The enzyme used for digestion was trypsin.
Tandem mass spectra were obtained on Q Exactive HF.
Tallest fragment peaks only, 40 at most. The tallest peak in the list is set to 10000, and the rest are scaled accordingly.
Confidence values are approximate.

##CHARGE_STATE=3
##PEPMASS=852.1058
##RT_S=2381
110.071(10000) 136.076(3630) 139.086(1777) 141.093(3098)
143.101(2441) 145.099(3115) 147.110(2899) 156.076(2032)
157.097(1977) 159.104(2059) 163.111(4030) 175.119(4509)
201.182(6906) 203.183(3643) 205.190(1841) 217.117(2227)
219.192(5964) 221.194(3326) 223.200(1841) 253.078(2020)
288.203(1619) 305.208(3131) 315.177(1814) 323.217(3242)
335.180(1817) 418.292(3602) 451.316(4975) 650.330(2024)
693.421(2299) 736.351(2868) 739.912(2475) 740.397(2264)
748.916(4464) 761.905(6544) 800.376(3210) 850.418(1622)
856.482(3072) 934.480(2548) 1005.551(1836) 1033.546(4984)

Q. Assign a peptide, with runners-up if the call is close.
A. TGRPFEFVVHEGDQVYNQK(+304.21), secure

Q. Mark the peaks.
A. {"110.07": "immonium H", "1033.55": "b9", "451.32": "y1", "136.08": "immonium Y", "800.38": "b14(2+)", "856.48": "y4", "736.35": "b13(2+)", "934.48": "b8", "693.42": "y3", "650.33": "b11(2+)", "1005.55": "a9", "315.18": "b3"}

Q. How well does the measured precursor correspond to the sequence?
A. m/z (calc) = 852.1046; error = +1.4 ppm.

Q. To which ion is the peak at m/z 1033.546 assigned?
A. m/z 1033.546, ion b9, the first 9 residues (TGRPFEFVV), charge 1+.